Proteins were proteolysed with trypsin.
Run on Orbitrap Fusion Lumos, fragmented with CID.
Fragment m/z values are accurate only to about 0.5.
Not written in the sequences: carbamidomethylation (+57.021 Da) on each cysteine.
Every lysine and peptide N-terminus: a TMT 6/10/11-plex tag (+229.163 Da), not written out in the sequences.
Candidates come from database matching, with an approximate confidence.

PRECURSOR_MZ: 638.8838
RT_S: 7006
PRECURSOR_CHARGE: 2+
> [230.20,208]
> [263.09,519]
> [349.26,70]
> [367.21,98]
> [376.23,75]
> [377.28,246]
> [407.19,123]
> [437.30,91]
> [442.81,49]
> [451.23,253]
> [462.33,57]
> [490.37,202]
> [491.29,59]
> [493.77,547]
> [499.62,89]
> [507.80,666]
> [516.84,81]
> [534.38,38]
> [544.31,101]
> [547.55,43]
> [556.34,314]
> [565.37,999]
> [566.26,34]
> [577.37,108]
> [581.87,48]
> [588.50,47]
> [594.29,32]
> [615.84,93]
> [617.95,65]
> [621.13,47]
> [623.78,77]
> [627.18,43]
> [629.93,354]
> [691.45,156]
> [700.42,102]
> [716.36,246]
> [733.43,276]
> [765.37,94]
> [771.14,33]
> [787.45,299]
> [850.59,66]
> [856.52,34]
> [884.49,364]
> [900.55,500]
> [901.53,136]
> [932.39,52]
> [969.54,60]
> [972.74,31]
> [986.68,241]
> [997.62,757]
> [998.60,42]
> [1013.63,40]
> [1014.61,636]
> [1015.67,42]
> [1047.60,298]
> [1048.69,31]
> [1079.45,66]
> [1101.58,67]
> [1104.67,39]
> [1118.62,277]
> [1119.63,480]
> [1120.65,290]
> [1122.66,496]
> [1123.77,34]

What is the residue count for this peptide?
Residue count: 9.

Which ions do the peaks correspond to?
997.62 -> b7-NH3, 507.80 -> b7(2+), 1014.61 -> b7, 263.09 -> y2, 900.55 -> y8, 884.49 -> b6-NH3, 629.93 -> prec-H2O(2+), 556.34 -> b8(2+), 787.45 -> y7, 733.43 -> b4, 451.23 -> b6(2+) or y8(2+), 377.28 -> b1, 716.36 -> b4-NH3, 490.37 -> b2, 577.37 -> b3, 700.42 -> y6, 544.31 -> y5, 367.21 -> b4(2+), 376.23 -> y3, 349.26 -> a1, 491.29 -> b2 13C, 462.33 -> a2, 998.60 -> b7-NH3 13C, 1015.67 -> b7 13C

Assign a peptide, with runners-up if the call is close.
1. FLSRPALPF (firm, 99%)

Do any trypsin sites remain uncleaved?
No site was missed.